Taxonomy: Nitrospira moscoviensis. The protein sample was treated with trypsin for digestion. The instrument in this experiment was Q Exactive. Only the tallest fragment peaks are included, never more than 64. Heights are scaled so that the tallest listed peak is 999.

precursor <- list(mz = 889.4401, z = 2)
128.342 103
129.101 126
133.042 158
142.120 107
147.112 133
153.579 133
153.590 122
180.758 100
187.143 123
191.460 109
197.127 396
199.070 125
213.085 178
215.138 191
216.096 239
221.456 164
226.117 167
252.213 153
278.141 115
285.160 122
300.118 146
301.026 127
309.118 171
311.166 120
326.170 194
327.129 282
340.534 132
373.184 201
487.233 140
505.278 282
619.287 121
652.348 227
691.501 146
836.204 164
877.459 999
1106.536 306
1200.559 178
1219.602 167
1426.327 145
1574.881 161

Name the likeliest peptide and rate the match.
LTESQLNDPQFNMLK
Certainty: 99%

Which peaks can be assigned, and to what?
129.101 [y1-H2O], 147.112 [y1], 187.143 [a2], 197.127 [b2-H2O], 213.085 [internal DP], 215.138 [b2], 216.096 [internal SQ], 226.117 [internal PQ], 326.170 [b3-H2O], 327.129 [internal NDP], 373.184 [internal PQF], 505.278 [y4], 652.348 [y5], 877.459 [y7], 1106.536 [y9], 1219.602 [y10]

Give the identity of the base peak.
That's y7 at m/z 877.459, in other words the last 7 residues (PQFNMLK), charge 1+.

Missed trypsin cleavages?
None.

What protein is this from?
Vitamin B12-dependent ribonucleotide reductase (nrdJ, A0A0K2GCN6), residues 781 to 795.